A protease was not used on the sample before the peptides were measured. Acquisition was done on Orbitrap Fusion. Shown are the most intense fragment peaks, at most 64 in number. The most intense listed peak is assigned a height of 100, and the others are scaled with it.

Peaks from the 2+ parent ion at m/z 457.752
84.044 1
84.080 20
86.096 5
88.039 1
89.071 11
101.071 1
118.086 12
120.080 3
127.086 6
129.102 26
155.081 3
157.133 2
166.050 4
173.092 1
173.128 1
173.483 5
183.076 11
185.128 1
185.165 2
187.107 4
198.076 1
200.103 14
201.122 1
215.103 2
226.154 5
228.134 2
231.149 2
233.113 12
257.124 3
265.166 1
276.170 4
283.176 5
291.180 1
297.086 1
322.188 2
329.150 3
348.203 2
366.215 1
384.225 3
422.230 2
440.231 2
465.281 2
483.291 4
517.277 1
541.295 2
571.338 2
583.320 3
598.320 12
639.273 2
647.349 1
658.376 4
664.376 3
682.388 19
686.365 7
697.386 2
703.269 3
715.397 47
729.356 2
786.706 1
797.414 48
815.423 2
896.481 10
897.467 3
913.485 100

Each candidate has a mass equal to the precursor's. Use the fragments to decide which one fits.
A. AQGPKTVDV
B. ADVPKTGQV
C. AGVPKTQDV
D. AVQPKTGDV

Candidate A.

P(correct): 0.99
Matched peaks: {"y1+ +V": 118.086, "y2+ +D": 233.113, "y6+": 658.376, "y7+ +G": 715.397, "y8++ +Q": 422.230, "b2+ +AQ": 200.103, "b3+ +G": 257.124, "b6+ +PKT": 583.320, "b7+ +V": 682.388, "b8+ +D": 797.414, "y2-H2O+": 215.103, "y7-H2O+": 697.386, "b2-NH3+": 183.076, "b7-H2O+": 664.376, "internal GPK": 283.176, "internal GPKT": 384.225, "internal PKTVD": 541.295, "imm(Q-NH3)": 84.044, "imm(K-NH3)": 84.080, "imm(D)": 88.039, "imm(Q)": 101.071}